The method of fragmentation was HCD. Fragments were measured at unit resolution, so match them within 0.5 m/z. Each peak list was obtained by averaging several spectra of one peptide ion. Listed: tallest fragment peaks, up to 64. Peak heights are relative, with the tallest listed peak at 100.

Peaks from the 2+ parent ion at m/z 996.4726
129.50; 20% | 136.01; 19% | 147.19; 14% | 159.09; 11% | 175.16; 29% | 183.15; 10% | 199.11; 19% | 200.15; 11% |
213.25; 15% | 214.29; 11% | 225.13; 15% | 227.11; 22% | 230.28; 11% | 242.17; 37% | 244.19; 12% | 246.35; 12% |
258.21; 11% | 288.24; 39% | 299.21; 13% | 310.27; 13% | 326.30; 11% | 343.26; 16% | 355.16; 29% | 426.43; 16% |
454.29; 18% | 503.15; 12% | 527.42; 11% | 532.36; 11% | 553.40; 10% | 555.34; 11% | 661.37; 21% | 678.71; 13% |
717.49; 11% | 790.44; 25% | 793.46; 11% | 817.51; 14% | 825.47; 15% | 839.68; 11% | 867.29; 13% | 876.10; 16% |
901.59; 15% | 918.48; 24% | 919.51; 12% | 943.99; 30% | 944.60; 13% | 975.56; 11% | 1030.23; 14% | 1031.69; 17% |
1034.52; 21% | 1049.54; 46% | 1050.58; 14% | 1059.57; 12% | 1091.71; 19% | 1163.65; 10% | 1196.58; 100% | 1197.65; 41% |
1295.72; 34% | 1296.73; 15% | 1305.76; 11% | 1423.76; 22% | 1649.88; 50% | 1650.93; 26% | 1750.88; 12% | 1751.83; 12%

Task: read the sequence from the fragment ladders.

Neutral precursor mass: 1990.931 Da, from m/z 996.4726 at charge 2+.

Reading the y ions from the C-terminus, with water plus a proton (19.018) as the start:
y1 175.16: +156.14 = R
y2 288.24: +113.08 = L/I
y4 532.36: +244.12 = possibly D + E, or F + P, or L/I + M, or M(+15.99) + P (order not shown)
y5 661.37: +129.01 = E
y6 790.44: +129.07 = E
y7 918.48: +128.04 = K/Q
y8 1049.54: +131.06 = M
y9 1196.58: +147.04 = F
y10 1295.72: +99.14 = V
y11 1423.76: +128.04 = K/Q
y13 1649.88: +226.12 = possibly E + P, or L/I + L/I (order not shown)
y14 1750.88: +101.00 = T
Step from the final y ion to the whole peptide (MH+): 241.06 = possibly K/Q + L/I (order not shown)

Stepping through the b ions from the N-terminus, beginning from a proton (1.007):
b2 242.17: +241.16 = possibly K/Q + L/I (order not shown)
b3 343.26: +101.09 = T

Result: [241.16 Da]T[226.12 Da](K/Q)VFM(K/Q)EE[244.12 Da]LR, incomplete where a mass is shown. Any L could be I.

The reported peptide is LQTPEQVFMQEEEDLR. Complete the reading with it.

241.16 Da is LQ, whose residues add up to 241.143.
226.12 Da is PE, whose residues add up to 226.095.
244.12 Da is ED, whose residues add up to 244.070.
Whole peptide: calculated 1990.931 Da, measured 1990.931.

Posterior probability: 0.99
What each peak is:
1196.58 → y9
1649.88 → y13
1049.54 → y8
1197.65 → y9 M+1
288.24 → y2
242.17 → b2
1295.72 → y10
175.16 → y1
1650.93 → y13 M+1
790.44 → y6
918.48 → y7
1423.76 → y11
661.37 → y5
876.10 → y14++
343.26 → b3
1296.73 → y10 M+1
225.13 → b2-NH3
825.47 → y13++
1050.58 → y8 M+1
1751.83 → y14 M+1
919.51 → y7 M+1
1750.88 → y14
326.30 → b3-NH3
532.36 → y4